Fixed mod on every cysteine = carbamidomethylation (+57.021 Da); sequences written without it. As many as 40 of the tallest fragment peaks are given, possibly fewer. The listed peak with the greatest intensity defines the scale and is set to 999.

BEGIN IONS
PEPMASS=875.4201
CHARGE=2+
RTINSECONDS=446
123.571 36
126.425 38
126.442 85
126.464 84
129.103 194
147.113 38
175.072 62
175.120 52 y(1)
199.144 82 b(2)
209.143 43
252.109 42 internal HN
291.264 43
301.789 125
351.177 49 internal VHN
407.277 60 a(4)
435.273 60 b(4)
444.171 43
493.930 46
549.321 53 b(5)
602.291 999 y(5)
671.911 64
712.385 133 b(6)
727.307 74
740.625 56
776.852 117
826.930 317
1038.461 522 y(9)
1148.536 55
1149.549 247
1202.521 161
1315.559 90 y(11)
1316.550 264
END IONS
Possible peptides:
#1 VVVHNYPSHDPESNR: 0.90
Formula: C75H112N24O25 | Error: +1.5 ppm | Explained intensity: 49% | Backbone bonds with an ion: 6 of 14 | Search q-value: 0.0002 | Protein match: DUF1749-domain-containing protein (SMACR_12611, A0A8S8ZPE4) | Residues: 14-28 | Taxon: Sordaria macrospora | Observed mass: 1748.826 Da | Residues whose order the peaks leave open: V3-H4, P7-D10, P11-N14

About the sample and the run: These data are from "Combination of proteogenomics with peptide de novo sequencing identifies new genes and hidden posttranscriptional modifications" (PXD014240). Origin (species): Sordaria macrospora. Sample details: strain: R19027 (wild type); genotype: wild type; genome: PRJNA391581; material: mycelium; time: 7 days; medium: BMM liquid medium; method: trypsin digestion, pH 8. Cleavage enzyme: trypsin.